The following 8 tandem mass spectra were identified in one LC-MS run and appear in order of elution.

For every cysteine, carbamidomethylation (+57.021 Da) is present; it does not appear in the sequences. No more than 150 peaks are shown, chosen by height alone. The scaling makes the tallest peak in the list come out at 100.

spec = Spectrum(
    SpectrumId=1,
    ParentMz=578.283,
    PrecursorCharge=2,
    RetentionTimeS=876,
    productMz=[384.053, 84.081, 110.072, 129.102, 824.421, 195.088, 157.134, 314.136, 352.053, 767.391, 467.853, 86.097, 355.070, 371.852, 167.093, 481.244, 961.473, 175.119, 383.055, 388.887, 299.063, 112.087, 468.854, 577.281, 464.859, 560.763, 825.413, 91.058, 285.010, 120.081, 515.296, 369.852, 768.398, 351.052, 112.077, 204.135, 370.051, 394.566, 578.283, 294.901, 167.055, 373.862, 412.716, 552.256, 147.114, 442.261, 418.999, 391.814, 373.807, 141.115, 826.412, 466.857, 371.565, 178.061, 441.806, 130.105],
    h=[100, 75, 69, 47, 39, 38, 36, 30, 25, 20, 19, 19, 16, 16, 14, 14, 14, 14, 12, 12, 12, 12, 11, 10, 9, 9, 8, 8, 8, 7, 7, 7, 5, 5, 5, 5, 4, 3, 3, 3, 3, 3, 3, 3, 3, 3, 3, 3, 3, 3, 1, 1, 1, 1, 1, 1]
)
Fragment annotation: 110.072 imm. H, 824.421 y7, 195.088 b2, 314.136 b3-H2O, 767.391 y6, 167.093 a2, 481.244 y8++, 961.473 y8, 175.119 y1, 112.087 imm. R-NH3, 768.398 y6 isotope, 578.283 precursor++, 412.716 y7++
Suggested sequence: GHHGPVHCVR
Confidence: 90%
Theoretical neutral mass: 1154.5516 Da
Explained intensity: 34%
Bond coverage: 4 of 9
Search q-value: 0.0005
Stretches of unproven order: G1-H2, P5-V9

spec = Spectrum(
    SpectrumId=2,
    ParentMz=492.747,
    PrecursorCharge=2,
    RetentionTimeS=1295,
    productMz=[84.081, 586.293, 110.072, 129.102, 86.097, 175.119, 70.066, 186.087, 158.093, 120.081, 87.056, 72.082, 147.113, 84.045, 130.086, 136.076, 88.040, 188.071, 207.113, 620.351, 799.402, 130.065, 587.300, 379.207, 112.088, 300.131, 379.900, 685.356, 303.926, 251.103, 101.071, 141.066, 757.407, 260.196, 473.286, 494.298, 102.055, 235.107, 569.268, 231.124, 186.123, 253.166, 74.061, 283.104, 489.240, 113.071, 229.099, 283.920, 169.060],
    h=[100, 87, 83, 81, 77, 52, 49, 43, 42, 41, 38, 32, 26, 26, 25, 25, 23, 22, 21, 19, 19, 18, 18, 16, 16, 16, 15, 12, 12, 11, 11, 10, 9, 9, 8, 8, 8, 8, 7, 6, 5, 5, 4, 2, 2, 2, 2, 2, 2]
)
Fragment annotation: 586.293 y5, 175.119 y1, 70.066 imm. P, 186.087 b2, 158.093 a2, 87.056 a1, 72.082 imm. V, 84.045 imm. E-H2O, 799.402 y7, 587.300 y5 isotope, 112.088 imm. R-NH3, 300.131 b3, 685.356 y6, 102.055 imm. E, 569.268 y5-NH3, 283.104 b3-NH3, 489.240 y4, 169.060 b2-NH3
Suggested sequence: NANVPNAER
Confidence: 99%
Theoretical neutral mass: 983.4785 Da
Explained intensity: 40%
Bond coverage: 5 of 8
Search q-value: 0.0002
Stretches of unproven order: N1-A2, N6-E8

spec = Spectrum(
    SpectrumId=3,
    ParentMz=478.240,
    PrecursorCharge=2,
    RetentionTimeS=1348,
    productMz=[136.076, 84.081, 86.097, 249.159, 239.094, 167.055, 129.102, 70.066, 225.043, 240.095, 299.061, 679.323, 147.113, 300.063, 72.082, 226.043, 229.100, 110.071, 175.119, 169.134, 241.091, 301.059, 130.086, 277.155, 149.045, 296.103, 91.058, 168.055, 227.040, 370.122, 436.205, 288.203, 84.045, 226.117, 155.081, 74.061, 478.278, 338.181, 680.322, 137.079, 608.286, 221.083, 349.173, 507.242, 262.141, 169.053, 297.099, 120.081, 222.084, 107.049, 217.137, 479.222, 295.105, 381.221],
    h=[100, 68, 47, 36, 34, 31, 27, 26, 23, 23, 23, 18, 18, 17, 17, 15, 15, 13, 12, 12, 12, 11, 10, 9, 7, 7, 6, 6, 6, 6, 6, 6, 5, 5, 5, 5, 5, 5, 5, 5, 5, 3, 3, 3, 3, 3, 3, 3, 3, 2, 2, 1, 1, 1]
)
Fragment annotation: 136.076 imm. Y, 84.081 imm. K-NH3, 86.097 imm. L/I, 249.159 a2, 129.102 y1-H2O, 679.323 y7, 147.113 y1, 130.086 y1-NH3, 277.155 b2, 436.205 y4, 74.061 imm. T, 680.322 y7 isotope, 137.079 imm. Y isotope, 608.286 y6, 349.173 y3, 507.242 y5, 262.141 y2
Suggested sequence: YLATASSDK
Confidence: 99%
Theoretical neutral mass: 954.4658 Da
Explained intensity: 49%
Bond coverage: 7 of 8
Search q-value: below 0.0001
Stretches of unproven order: Y1-L2

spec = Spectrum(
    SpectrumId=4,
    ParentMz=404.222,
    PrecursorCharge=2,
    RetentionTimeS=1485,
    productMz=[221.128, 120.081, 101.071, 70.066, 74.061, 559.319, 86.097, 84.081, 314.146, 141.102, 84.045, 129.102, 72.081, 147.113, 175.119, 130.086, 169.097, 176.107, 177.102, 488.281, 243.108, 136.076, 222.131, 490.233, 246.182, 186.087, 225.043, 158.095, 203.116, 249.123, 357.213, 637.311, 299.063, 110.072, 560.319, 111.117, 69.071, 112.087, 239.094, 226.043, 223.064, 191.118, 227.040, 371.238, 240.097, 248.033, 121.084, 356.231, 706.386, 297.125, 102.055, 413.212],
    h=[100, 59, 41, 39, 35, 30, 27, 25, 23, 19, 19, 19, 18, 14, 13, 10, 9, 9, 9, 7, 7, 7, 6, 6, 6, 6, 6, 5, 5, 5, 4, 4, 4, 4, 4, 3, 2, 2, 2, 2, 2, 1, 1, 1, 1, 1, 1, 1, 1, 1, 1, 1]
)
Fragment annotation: 221.128 a2, 120.081 imm. F, 101.071 imm. Q, 74.061 a1, 559.319 y5, 84.081 imm. K-NH3, 314.146 ANQ internal, 84.045 imm. Q-NH3, 129.102 y1-H2O, 72.081 imm. V, 147.113 y1, 130.086 y1-NH3, 488.281 y4, 243.108 NQ internal, 222.131 a2 isotope, 246.182 y2, 186.087 AN internal, 249.123 b2, 357.213 y3-NH3, 560.319 y5 isotope, 121.084 imm. F isotope, 356.231 y3-H2O, 706.386 y6, 413.212 ANQV internal
Suggested sequence: TFANQVK
Confidence: 90%
Theoretical neutral mass: 806.4287 Da
Explained intensity: 70%
Bond coverage: 5 of 6
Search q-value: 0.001
Stretches of unproven order: N4-Q5

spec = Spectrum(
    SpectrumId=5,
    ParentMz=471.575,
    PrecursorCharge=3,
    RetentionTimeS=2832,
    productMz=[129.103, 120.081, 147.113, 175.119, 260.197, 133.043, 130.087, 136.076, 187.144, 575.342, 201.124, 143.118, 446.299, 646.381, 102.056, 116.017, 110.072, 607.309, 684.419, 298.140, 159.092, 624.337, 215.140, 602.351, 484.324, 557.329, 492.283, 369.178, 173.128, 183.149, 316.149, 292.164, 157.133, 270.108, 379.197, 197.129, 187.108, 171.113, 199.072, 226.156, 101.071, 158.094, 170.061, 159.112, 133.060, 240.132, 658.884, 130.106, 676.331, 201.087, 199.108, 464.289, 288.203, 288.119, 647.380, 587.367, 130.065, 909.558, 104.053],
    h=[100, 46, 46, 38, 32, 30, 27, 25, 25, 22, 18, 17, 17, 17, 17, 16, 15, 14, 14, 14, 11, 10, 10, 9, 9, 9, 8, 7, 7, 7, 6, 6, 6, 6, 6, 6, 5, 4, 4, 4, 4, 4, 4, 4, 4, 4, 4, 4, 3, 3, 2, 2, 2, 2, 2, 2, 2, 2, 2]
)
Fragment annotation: 129.103 y1-H2O, 147.113 y1, 260.197 y2, 133.043 imm. C(cam), 130.087 y1-NH3, 136.076 imm. Y, 575.342 y5, 446.299 y4, 646.381 y6, 102.056 imm. E, 607.309 b5, 298.140 SID-H2O internal, 215.140 y4-NH3++, 557.329 y5-H2O, 492.283 b4, 316.149 SID internal, 292.164 b2, 270.108 AES-H2O internal, 379.197 b3, 130.106 y1-H2O isotope, 464.289 a4, 288.119 AES internal, 647.380 y6 isotope
Suggested sequence: KYSIDCAESVIK
Confidence: 99%
Theoretical neutral mass: 1411.7017 Da
Explained intensity: 57%
Bond coverage: 9 of 11
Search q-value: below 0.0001
Stretches of unproven order: K1-Y2, S9-V10

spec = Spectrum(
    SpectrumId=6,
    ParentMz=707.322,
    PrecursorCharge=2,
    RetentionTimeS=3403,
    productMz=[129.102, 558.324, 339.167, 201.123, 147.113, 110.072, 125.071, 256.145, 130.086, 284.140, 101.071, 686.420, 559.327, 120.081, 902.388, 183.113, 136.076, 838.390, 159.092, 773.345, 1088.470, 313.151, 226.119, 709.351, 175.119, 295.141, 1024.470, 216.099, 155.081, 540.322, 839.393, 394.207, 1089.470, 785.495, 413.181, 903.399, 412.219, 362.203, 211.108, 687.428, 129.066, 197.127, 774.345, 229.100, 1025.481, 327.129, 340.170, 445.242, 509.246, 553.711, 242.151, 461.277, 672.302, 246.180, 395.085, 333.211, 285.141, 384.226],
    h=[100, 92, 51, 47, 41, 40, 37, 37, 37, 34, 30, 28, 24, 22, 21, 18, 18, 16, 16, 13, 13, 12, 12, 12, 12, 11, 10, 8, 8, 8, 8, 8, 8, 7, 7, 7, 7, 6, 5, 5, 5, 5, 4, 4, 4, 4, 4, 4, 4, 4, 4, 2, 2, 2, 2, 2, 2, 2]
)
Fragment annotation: 129.102 y1-H2O, 201.123 a2, 147.113 y1, 130.086 y1-NH3, 902.388 y7, 136.076 imm. Y, 838.390 y7-CH4SO, 159.092 imm. W, 773.345 y6, 1088.470 y8, 709.351 y6-CH4SO, 1024.470 y8-CH4SO, 839.393 y7-CH4SO isotope, 1089.470 y8 isotope, 413.181 PWE internal, 903.399 y7 isotope, 362.203 y3, 211.108 b2-H2O, 774.345 y6 isotope, 1025.481 y8-CH4SO isotope, 445.242 y4-CH4SO, 672.302 y5
Suggested sequence: DIPWETYM[Oxidation]NTK
Confidence: 99%
Theoretical neutral mass: 1412.6282 Da
Explained intensity: 42%
Bond coverage: 6 of 10
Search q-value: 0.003
Stretches of unproven order: D1-P3, Y7-M8, N9-T10

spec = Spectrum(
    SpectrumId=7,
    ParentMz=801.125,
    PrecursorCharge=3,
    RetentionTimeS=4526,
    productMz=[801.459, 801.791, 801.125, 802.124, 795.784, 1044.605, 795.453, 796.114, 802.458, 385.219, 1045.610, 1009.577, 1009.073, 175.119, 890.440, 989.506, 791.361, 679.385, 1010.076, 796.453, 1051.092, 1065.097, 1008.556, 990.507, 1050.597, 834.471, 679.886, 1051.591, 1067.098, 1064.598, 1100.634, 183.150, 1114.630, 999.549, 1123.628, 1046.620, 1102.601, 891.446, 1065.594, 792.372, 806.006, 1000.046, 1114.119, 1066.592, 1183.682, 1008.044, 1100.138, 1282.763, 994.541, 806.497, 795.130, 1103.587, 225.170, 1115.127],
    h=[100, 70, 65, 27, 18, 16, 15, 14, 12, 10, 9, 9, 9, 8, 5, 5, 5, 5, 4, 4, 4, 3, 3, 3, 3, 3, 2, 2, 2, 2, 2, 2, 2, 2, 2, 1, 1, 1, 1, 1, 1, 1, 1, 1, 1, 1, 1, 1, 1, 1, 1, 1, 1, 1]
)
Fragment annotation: 801.459 precursor+++ isotope, 801.791 precursor+++ 2nd isotope, 801.125 precursor+++, 802.124 precursor+++ 3rd isotope, 795.784 precursor-NH3+++ isotope, 1044.605 y10, 795.453 precursor-NH3+++, 796.114 precursor-NH3+++ 2nd isotope, 385.219 b3, 1045.610 y10 isotope, 1009.577 y18++ isotope, 1009.073 y18++, 175.119 y1, 890.440 b7, 989.506 b8, 791.361 b6, 679.385 b11++, 1010.076 y18++ 2nd isotope, 796.453 precursor-NH3+++ 3rd isotope, 1065.097 b19++ isotope, 990.507 b8 isotope, 834.471 y8, 679.886 b11++ isotope, 1064.598 b19++, 1114.630 y20-NH3++, 999.549 b18-NH3++, 1046.620 y10 2nd isotope, 1102.601 b9, 891.446 b7 isotope, 1065.594 b19++ 2nd isotope, 806.006 y15++, 1000.046 b18-NH3++ isotope, 1114.119 b20++, 1183.682 y11-NH3, 1008.044 b18++, 1282.763 y12-NH3, 795.130 precursor-H2O+++, 1115.127 y20-NH3++ isotope
Suggested sequence: RIDNYEVVIVRPLSSVSSLVR
Confidence: 99%
Theoretical neutral mass: 2400.3489 Da
Explained intensity: 92%
Bond coverage: 10 of 20
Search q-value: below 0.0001
Stretches of unproven order: R1-D3, N4-E6, V10-R11, P12-L13, S14-S18

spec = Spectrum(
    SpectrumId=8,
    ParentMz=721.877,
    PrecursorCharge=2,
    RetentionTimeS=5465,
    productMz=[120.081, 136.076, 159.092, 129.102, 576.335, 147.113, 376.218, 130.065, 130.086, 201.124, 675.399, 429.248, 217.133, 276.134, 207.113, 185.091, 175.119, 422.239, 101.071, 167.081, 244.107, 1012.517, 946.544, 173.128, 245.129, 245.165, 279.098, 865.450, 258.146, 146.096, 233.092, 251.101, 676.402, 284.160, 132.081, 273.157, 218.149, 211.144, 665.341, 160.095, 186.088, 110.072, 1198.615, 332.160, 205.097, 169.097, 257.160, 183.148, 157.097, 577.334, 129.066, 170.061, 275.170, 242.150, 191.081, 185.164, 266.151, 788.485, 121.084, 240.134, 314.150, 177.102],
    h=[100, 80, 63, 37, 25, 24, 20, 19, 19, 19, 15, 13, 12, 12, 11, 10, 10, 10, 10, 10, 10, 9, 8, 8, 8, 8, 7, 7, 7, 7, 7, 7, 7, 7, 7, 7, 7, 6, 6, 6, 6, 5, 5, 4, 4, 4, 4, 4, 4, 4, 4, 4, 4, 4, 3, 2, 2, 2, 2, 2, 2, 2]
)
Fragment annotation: 120.081 imm. F, 159.092 imm. W, 129.102 y1-H2O, 147.113 y1, 130.086 y1-NH3, 217.133 a2, 422.239 y3, 101.071 imm. Q, 1012.517 y8, 245.129 b2, 865.450 y7, 258.146 y2-NH3, 284.160 PSV internal, 665.341 b6, 160.095 imm. W isotope, 1198.615 y10, 332.160 b3, 257.160 y2-H2O, 275.170 y2, 266.151 PSV-H2O internal, 121.084 imm. F isotope, 314.150 b3-H2O
Suggested sequence: FPSVFSLGWFQK
Confidence: 99%
Theoretical neutral mass: 1441.7394 Da
Explained intensity: 47%
Bond coverage: 8 of 11
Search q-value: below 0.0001
Stretches of unproven order: F1-P2, L7-W9

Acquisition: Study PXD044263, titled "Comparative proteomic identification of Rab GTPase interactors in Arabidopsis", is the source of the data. Sample organism: Arabidopsis thaliana. Recorded for this sample: strain: Col-0; material: roots; treatment: naphthyl acetic acid; dose: 5 µM; time: 3 days after treatment (17 days growth); medium: 0.3x Murashige and Skoog, 1% sucrose, liquid; extract: anti-GFP co-immunoprecipitation of crosslinked microsomes. The digest was prepared with trypsin. MS instrument: Q Exactive.